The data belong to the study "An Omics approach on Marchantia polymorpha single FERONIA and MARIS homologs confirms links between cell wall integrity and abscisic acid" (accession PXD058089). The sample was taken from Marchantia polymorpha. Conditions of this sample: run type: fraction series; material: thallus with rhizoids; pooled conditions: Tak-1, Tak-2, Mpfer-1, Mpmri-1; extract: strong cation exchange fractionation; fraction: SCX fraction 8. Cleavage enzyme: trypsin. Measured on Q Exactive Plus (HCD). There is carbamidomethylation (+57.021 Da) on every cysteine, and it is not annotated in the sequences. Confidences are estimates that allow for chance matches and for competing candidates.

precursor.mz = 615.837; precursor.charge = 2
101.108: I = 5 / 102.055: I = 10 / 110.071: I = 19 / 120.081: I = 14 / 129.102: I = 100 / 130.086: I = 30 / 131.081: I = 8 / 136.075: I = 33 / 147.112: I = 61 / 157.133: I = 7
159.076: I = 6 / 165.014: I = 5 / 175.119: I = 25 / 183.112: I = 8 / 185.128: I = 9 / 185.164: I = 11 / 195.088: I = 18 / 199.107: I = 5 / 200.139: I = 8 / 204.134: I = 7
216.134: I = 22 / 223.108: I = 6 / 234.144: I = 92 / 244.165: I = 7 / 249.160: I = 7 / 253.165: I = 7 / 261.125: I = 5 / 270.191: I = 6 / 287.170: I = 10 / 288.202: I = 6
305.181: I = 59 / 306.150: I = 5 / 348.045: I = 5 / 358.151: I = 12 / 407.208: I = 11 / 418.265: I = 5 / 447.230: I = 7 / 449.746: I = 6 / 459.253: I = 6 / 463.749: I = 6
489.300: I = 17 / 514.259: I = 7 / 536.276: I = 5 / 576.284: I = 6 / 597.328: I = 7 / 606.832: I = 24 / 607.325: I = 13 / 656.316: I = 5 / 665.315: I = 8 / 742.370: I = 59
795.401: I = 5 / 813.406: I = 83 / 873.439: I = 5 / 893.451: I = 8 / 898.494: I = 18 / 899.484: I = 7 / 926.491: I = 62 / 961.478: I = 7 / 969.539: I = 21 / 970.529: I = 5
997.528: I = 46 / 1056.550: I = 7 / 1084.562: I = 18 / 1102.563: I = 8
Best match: IRDELDAIASK
Confidence: 99%
Modified residues: none | Chemical formula: C52H91N15O19 | Monoisotopic mass: 1229.6616 Da | Protein's organism: Marchantia polymorpha
Fragment ions: 129.102 y1-H2O; 234.144 y2; 813.406 b7; 926.491 b8; 147.112 y1; 742.370 b6; 305.181 y3; 997.528 b9; 130.086 y1-NH3; 606.832 p-H2O^2; 216.134 y2-H2O; 969.539 a9; 898.494 a8; 1084.562 b10; 489.300 y5; 607.325 p-NH3^2; 407.208 b7^2; 287.170 y3-H2O; 102.055 Imm-E; 185.128 int AI; 131.081 int AS-CO; 253.165 b2-NH3; 157.133 int AI-CO; 514.259 b4; 961.478 y9; 270.191 b2; 463.749 b8^2; 159.076 int AS; 418.265 y4; 795.401 b7-H2O; 101.108 Imm-K